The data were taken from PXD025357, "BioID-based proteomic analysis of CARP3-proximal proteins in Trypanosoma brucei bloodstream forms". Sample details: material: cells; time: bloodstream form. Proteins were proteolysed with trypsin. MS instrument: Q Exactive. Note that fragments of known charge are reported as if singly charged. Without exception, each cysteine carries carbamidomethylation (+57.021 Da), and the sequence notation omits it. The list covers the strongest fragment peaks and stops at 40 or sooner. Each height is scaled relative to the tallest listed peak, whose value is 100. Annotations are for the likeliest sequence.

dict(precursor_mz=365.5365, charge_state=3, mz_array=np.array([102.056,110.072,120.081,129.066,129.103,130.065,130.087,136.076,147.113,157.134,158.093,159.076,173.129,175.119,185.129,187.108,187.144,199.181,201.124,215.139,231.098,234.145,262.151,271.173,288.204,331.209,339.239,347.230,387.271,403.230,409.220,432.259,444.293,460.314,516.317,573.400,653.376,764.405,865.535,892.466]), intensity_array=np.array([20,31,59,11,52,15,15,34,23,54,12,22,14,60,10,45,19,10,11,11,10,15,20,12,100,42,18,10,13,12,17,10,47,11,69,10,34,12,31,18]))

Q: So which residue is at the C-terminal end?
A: Arginine, symbol R.

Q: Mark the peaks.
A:
| m/z | ion |
|---|---|
| 175.119 | y1 +R |
| 288.204 | y2 +I |
| 403.230 | y3 +D |
| 516.317 | y4 +L |
| 653.376 | y5 +H |
| 185.129 | b2 +AL |
| 158.093 | y1-NH3 |
| 764.405 | y6-NH3 |
| 892.466 | y7-H2O |
| 157.134 | a2 |
| 102.056 | Imm-E |
| 110.072 | Imm-H |

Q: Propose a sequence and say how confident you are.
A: ALEQHLDIR [very high]

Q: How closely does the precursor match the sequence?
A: That is an error of -0.3 ppm, since the calculated m/z is 365.5366.

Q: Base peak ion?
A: The signal at m/z 288.204 is annotated y2: the last 2 residues (IR), charge 1+.

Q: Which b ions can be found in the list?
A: b2.

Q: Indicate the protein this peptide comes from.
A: Uncharacterized protein (Tb08.29H22.780, Q57VZ5), residues 227 to 235.